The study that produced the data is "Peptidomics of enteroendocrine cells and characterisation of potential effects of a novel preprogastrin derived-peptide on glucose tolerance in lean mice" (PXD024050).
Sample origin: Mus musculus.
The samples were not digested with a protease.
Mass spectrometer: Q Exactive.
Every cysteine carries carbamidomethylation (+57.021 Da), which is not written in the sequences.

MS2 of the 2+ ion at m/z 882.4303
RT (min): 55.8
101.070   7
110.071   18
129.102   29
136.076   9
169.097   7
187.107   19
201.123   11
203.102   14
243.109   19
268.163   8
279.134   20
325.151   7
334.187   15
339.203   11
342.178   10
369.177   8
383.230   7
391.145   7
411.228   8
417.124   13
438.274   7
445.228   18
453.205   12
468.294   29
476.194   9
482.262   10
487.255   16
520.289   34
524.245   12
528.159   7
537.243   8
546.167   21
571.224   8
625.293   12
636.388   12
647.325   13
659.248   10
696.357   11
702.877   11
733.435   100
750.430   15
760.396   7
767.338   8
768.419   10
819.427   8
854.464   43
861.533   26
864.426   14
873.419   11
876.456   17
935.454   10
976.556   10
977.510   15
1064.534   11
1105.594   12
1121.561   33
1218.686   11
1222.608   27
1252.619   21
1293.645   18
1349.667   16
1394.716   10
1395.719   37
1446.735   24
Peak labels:
- 101.070: imm Q
- 110.071: imm H
- 169.097: y2-H2O
- 187.107: y2
- 201.123: a2
- 243.109: int. GGQ
- 325.151: b4-H2O
- 334.187: int. PVH
- 342.178: int. VGGQ
- 453.205: b5-H2O
- 520.289: y5
- 524.245: b6-H2O
- 625.293: b7-H2O
- 647.325: y14++
- 819.427: y8
- 873.419: precursor-H2O++
- 876.456: y9
- 977.510: y10
- 1064.534: y11
- 1121.561: y12
- 1222.608: y13
- 1293.645: y14
Top candidate: EVGGQATGSTGGLEPVHPA - 0.99
Formula: C74H118N22O28
Calculated monoisotopic mass: 1762.8486 Da
Explained intensity: 33%
Bond coverage: 9 of 18
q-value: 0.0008
Source protein: Interferon regulatory factor 2-binding protein 2 (Irf2bp2, E9Q1P8)
Protein positions: 456-474
Observed mass: 1762.846 Da